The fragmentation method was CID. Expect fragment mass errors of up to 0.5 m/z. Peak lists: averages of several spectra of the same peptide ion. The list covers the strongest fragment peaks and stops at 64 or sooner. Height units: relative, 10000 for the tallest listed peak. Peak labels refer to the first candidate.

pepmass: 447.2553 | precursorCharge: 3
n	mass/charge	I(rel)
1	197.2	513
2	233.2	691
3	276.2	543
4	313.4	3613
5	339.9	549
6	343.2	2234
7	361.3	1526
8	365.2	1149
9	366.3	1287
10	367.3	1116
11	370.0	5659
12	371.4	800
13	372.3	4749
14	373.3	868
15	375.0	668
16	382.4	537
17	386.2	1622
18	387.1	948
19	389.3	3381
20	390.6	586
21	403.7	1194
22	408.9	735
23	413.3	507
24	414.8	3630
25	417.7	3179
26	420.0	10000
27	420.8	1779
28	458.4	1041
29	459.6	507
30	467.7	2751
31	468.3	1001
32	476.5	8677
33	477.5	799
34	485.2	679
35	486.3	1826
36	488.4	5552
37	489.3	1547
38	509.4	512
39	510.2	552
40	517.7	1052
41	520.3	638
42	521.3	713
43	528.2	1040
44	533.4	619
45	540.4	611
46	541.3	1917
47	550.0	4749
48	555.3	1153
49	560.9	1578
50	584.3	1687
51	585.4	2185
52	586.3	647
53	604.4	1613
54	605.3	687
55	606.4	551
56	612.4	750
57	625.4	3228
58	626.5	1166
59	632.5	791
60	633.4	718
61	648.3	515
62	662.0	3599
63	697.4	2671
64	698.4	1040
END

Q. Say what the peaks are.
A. y2 +TR (276.2); y4 +VI (488.4); y5 +H (625.4); y5++ (313.4); y6++ +L (370.0); y9++ +M(+15.99)NV (550.0); b4-NH3 (486.3); y3 or b3 (389.3); y8++ or b8++ (476.5); y4 isotope (489.3); y5 isotope (626.5)

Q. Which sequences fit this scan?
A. QLM(+15.99)NVLHVITR
Reliability: 99%

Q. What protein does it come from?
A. Glycogen phosphorylase (glgP, P0AC86), residues 558 to 568.

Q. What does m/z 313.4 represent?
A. At m/z 313.4 the ion is y5++, which denotes the last 5 residues (HVITR), charge 2+.

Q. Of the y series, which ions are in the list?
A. y2, y4, y5, y6 and y9.